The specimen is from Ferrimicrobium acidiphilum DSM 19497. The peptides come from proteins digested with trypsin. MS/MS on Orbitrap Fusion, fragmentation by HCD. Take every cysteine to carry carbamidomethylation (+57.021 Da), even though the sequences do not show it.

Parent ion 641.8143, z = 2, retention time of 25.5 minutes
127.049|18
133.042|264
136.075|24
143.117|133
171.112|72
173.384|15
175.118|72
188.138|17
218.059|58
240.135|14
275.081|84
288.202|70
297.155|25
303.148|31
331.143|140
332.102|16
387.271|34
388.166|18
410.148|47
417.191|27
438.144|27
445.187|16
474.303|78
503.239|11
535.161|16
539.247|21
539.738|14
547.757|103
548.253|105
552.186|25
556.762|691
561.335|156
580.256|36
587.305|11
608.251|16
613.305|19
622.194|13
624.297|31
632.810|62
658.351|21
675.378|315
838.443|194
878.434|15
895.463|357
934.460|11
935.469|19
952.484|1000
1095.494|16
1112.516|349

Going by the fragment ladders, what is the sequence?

A precursor at m/z 641.8143 with charge 2+ means a neutral mass of 1281.614 Da.

y ladder from the C-terminus, baseline water + proton = 19.018:
y1 175.118: +156.100 = R
y2 288.202: +113.084 = L/I
y3 387.271: +99.069 = V
y4 474.303: +87.032 = S
y5 561.335: +87.032 = S
y6 675.378: +114.043 = N
y7 838.443: +163.065 = Y
y8 895.463: +57.020 = G
y9 952.484: +57.021 = G
y10 1112.516: +160.032 = C(+57.02)
Delta mass, final y ion to intact peptide (MH+): 170.11 = possibly A + V, or G + L/I

The b-ion series, read from the N-terminus, with a start of 1.007 (one proton):
b2 171.112: +170.105 = possibly A + V, or G + L/I
b3 331.143: +160.031 = C(+57.02)
b4 388.166: +57.023 = G
b5 445.187: +57.021 = G
b6 608.251: +163.064 = Y

Reading, N- to C-terminus: <gap 170.105>CGGYNSSVLR (unresolved stretches are given as masses). Read L as L or I.

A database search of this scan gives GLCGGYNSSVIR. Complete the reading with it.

170.105 Da is GL, whose residues add up to 170.106.
The whole peptide comes to 1281.614 Da, against 1281.614 measured.

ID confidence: 99%
Matched peaks: 952.484 y9; 556.762 y10^2+; 895.463 y8; 1112.516 y10; 675.378 y6; 133.042 imm. C(cam); 838.443 y7; 561.335 y5; 331.143 b3; 143.117 a2; 548.253 y10-NH3^2+; 547.757 y10-H2O^2+; 275.081 CGG internal; 474.303 y4; 175.118 y1; 171.112 b2; 288.202 y2; 632.810 precursor-H2O^2+; 218.059 CG internal; 580.256 a6; 387.271 y3; 303.148 a3; 417.191 a5; 438.144 CGGY internal; 136.075 imm. Y; 658.351 y6-NH3; 613.305 y11^2+; 388.166 b4; 445.187 b5; 1095.494 y10-NH3; 608.251 b6; 878.434 y8-NH3